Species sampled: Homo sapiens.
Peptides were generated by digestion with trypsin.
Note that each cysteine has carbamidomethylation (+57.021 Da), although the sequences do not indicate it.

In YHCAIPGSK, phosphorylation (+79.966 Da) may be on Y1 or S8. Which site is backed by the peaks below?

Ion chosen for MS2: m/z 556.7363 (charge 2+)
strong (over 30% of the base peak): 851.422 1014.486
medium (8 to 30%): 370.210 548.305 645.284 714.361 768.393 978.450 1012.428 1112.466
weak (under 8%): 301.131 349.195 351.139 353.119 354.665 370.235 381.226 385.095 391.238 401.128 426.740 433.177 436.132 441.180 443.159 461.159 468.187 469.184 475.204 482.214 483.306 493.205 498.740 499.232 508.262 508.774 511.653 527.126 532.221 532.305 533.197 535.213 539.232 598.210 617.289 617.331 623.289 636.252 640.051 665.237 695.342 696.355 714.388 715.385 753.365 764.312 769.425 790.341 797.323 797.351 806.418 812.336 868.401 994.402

The signal assigned to b3 at 461.159, b5 at 645.284 and y7 at 812.336 is compatible with S8 and not with Y1. S8 is the site: YHCAIPGS(ph)K.

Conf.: 99%
Peak labels: 468.19 is y4; 812.34 is y7; 475.20 is y8^2+; 301.13 is b2; 461.16 is b3; 645.28 is b5; 353.12 is y3-18; 370.21 is y4-98; 714.36 is y7-98; 851.42 is y8-98; 617.29 is a5; 1112.47 is prec